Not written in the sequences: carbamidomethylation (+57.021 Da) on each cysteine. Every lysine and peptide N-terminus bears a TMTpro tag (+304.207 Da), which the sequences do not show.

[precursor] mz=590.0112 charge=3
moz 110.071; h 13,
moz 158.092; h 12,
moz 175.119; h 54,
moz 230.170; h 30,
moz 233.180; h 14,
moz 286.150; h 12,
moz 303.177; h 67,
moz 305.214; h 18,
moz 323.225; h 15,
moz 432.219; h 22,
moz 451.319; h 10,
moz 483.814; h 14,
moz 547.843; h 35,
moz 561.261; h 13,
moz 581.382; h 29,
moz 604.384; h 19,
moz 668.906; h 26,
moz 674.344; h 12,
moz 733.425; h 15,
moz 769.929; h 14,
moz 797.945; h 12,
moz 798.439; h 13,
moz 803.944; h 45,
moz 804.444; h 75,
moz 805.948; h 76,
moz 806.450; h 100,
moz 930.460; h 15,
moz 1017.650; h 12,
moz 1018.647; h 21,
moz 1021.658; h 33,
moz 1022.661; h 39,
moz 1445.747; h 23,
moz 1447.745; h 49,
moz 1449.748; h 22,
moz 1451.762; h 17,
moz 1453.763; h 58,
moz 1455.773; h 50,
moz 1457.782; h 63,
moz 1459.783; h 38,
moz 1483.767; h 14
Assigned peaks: y1 (175.119), y2 (303.177), y3 (432.219), y4 (561.261), y5 (674.344), y7 (930.460), b3++ (483.814), b4++ (547.843), b5++ (604.384), b6++ (668.906), b7++ (733.425), y1-NH3 (158.092), y2-NH3 (286.150), cleaved tag (305.214)
Candidate sequences: {"TKQQIEEQR": "99%"}
Modified residues: only the fixed ones
Formula: C63[13C]14H132N18[15N]4O24
Theoretical neutral mass: 1767.0136 Da
Precursor error: -1.0 ppm
Explained intensity: 27%
Backbone bonds with an ion: 7 of 8
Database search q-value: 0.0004
Protein: Flotillin-1 (FLOT1, O75955)
Protein positions: 245-253
Measured neutral mass: 1767.012 Da
Order not fixed by the main ion series: T1-K2

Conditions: Organism(s): Homo sapiens. Cleaved with trypsin. Setup: Orbitrap Exploris 480, HCD.